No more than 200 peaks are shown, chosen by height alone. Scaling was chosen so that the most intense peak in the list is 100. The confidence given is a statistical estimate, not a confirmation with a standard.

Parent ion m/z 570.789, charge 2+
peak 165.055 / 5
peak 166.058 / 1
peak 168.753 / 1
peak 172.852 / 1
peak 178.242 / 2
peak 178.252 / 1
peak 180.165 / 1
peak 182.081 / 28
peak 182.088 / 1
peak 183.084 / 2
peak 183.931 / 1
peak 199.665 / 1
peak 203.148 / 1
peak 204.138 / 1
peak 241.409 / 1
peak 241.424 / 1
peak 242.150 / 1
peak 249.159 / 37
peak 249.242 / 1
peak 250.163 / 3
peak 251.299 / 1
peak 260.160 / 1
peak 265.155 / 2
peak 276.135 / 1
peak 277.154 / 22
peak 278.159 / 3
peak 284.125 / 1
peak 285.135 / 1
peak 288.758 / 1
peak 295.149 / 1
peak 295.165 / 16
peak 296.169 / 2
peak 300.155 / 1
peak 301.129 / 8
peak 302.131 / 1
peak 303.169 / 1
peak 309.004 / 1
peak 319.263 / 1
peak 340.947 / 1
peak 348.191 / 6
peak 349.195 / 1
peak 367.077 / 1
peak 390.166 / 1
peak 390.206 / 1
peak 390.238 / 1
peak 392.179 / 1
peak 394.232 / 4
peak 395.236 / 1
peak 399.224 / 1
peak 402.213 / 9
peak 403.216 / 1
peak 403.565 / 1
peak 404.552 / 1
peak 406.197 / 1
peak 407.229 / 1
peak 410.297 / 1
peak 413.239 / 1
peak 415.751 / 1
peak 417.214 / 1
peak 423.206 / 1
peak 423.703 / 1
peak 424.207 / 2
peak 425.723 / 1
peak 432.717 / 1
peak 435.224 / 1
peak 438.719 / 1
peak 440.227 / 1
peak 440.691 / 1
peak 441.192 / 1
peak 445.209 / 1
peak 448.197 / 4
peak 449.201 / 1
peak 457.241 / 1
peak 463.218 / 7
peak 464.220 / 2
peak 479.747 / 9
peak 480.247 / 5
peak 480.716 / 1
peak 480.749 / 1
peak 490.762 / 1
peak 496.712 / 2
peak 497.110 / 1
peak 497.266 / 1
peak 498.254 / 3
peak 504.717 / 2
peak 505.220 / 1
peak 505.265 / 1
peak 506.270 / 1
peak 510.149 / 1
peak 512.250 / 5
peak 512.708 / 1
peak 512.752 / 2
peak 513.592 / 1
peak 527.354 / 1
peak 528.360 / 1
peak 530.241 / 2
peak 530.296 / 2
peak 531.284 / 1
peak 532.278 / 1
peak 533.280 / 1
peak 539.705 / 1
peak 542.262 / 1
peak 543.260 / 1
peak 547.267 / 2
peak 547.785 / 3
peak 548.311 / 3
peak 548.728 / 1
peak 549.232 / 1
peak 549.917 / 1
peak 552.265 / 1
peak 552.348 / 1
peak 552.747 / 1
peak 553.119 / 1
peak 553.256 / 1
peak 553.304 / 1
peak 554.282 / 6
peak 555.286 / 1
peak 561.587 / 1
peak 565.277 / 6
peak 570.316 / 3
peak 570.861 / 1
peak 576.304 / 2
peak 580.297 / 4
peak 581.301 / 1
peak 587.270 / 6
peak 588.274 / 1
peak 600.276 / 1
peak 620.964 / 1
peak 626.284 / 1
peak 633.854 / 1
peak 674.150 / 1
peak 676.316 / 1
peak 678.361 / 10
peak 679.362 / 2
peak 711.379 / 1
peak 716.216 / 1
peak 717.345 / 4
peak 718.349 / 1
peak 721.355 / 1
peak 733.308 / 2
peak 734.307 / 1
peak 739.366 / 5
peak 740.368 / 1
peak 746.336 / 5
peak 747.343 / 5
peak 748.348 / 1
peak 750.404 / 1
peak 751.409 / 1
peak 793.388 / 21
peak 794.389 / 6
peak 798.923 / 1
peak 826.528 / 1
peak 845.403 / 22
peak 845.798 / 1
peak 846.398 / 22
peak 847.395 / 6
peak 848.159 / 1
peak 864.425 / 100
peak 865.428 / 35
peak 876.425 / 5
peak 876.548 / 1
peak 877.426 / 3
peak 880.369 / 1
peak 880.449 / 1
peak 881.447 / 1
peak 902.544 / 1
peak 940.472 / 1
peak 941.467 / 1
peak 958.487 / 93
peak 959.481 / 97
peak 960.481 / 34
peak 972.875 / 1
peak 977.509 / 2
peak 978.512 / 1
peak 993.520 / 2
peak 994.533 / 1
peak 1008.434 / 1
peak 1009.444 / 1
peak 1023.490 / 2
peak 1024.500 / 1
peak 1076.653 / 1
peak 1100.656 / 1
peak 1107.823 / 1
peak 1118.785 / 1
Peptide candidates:
1) YLADLYHFV [99%]
Explained intensity: 41%
Bond coverage: 8 of 8
Observed mass: 1139.563 Da
Peak identities: a2 = 249.159; a2 13C = 250.163; y2 = 265.155; b2 = 277.154; b2 13C = 278.159; HF internal = 285.135; LAD internal = 300.155; YH internal = 301.129; YH internal 13C = 302.131; b3 = 348.191; b3 13C = 349.195; DLY internal = 392.179; y3 = 402.213; y3 13C = 403.216; LADL internal = 413.239; y7++ = 432.717; a4 = 435.224; b7++ = 438.719; b4-H2O = 445.209; YHF internal = 448.197; YHF internal 13C = 449.201; b4 = 463.218; b4 13C = 464.220; b8++ = 512.250; b8++ 13C = 512.752; y4-H2O = 547.267; a5 = 548.311; y4 = 565.277; b5 = 576.304; y5 = 678.361; y5 13C = 679.362; b6-H2O = 721.355; b6 = 739.366; b6 13C = 740.368; y6 = 793.388; y6 13C = 794.389; y7 = 864.425; y7 13C = 865.428; b7 = 876.425; b7 13C = 877.426; y8 = 977.509; y8 13C = 978.512; b8 = 1023.490; b8 13C = 1024.500

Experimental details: Biological source: Homo sapiens. Sample conditions: material: CD34-enriched hematopoietic progenitor cells from mobilized blood; clinical group: benign (no hematological malignancy); extract: HLA class I peptides (W6/32 immunoaffinity); method: nano-LC-MS/MS, Orbitrap Fusion Lumos, CID, positive. The peptides were measured without protease digestion. These are CID spectra.